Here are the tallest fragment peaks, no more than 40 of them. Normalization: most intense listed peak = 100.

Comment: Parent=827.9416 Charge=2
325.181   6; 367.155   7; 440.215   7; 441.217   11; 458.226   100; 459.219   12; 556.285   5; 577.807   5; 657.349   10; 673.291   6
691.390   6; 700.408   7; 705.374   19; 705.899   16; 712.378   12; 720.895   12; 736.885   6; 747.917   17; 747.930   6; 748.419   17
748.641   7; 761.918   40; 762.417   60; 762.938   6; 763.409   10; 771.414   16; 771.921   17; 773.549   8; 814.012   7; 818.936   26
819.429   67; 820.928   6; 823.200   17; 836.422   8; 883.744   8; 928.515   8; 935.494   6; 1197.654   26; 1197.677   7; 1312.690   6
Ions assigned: 700.408 y6, 928.515 y8 +VE, 1197.654 y11 +PTA, 1312.690 y12 +D, 720.895 y13^2+ +K, 771.414 y14^2+ +T, 458.226 b4, 556.285 b10^2+, 705.374 b13^2+ +ANL, 761.918 b14^2+ +L, 712.378 y13-17^2+, 762.417 y14-18^2+, 325.181 b3-18, 440.215 b4-18, 818.936 prec-18^2+, 819.429 prec-17^2+, 771.921 y14^2+ isotope
Proposed peptide: [Acetyl]-ATKDPTAVERANLLN (99%)
Mods: acetylation on the N-terminus
Elemental formula: C70H119N21O25
Theoretical neutral mass: 1653.8686 Da
Bond coverage: 9 of 14
Protein: RUN and FYVE domain-containing protein 2 (Rufy2, Q8R4C2)
Location: 2-16
Precursor neutral mass: 1653.869 Da
Residues whose order the peaks leave open: P5-A7, V8-E9, A11-L13

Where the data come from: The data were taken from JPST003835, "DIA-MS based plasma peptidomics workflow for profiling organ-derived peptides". Organism(s): Mus musculus. Sample details: material: cerebellum; extract: endogenous peptide extract. Take into account that no protease digestion was applied to these peptides. Mass spectrometer: timsTOF HT.